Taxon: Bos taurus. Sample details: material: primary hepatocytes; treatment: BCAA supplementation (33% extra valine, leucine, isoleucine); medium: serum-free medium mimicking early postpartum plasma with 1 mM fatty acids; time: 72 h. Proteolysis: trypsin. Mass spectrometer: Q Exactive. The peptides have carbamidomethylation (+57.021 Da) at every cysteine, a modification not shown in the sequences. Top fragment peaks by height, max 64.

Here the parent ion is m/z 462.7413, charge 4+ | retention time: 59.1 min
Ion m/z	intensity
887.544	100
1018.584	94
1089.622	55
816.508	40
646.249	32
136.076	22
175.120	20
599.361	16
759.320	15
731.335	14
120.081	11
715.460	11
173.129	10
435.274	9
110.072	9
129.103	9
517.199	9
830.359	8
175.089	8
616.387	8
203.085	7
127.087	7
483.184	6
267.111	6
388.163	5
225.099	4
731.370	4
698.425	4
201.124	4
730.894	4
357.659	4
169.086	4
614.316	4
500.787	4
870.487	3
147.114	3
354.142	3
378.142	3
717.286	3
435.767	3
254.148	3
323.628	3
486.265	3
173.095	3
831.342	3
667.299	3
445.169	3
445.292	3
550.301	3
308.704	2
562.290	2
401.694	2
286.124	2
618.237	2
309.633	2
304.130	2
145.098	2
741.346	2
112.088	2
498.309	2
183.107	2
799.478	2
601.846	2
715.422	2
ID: YSHEEIAMATVTALRR (near certain)
Molecular formula: C79H130N24O25S; Mass error: +0.1 ppm; Explained intensity: 85%; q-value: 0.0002; Residues whose order the peaks leave open: S2-H3, A13-R15
Fragment ions: H immonium = 110.072; R-NH3 immonium = 112.088; Y immonium = 136.076; internal TV-CO = 173.129; internal AM-CO = 175.089; y(1) = 175.120; internal TV = 201.124; internal AM = 203.085; internal SH = 225.099; internal HE = 267.111; y(5) 2+ = 308.704; b(5) 2+ = 323.628; internal SHE = 354.142; b(3) = 388.163; y(8)-H2O 2+ = 435.274; y(8)-NH3 2+ = 435.767; internal SHEE = 483.184; y(4)-NH3 = 498.309; y(9)-H2O 2+ = 500.787; b(4) = 517.199; y(15) 3+ = 562.290; y(5)-NH3 = 599.361; y(11) 2+ = 601.846; y(5) = 616.387; b(5) = 646.249; b(12) 2+ = 667.299; y(6)-NH3 = 698.425; y(6) = 715.460; y(13) 2+ = 730.894; a(6) = 731.335; b(6) = 759.320; y(7)-NH3 = 799.478; y(7) = 816.508; b(7) = 830.359; y(8) = 887.544; y(9) = 1018.584; y(10) = 1089.622